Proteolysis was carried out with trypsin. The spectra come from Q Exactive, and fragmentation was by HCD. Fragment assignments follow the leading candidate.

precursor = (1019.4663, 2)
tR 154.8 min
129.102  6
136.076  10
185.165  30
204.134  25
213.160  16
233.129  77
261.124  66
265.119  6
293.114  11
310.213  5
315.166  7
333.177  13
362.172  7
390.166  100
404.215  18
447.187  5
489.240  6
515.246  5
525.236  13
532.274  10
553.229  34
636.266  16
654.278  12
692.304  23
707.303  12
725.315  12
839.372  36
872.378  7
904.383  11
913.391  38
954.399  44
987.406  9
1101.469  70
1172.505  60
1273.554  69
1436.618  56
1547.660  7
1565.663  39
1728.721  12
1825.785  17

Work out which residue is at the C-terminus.
Lysine, K.

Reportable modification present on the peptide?
Yes. The peptide carries the following: carbamidomethylation on C12.

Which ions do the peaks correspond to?
204.134 [y2+ +GK], 333.177 [y3+ +E], 404.215 [y4+ +A], 532.274 [y5+ +Q], 692.304 [y6+ +C[+57.0215]], 839.372 [y7+ +F], 954.399 [y8+ +D], 1101.469 [y9+ +F], 1172.505 [y10+ +A], 1273.554 [y11+ +T], 1436.618 [y12+ +Y], 1565.663 [y13+ +E], 1728.721 [y14+ +Y], 1825.785 [y15+ +P], 913.391 [y15++], 213.160 [b2+ +VL], 310.213 [b3+ +P], 129.102 [y1-H2O+], 315.166 [y3-H2O+], 515.246 [y5-NH3+], 1547.660 [y13-H2O+], 904.383 [y15-H2O++], 185.165 [a2+], 233.129 [internal PY-CO], 261.124 [internal PY], 265.119 [internal YT], 293.114 [internal YE], 390.166 [internal PYE], 553.229 [internal PYEY], 654.278 [internal PYEYT], 725.315 [internal PYEYTA], 136.076 [Y immonium]

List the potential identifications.
* VLPYEYTAFDFC[+57.0215]QAEGK [99%]

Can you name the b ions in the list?
b2 and b3.

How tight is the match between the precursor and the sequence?
The m/z should be 1019.4668 in theory, so the error is -0.5 ppm.

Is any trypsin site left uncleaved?
Missed cleavages: none.

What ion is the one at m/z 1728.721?
m/z 1728.721 is due to y14+, that is, the last 14 residues (YEYTAFDFCQAEGK), charge 1+.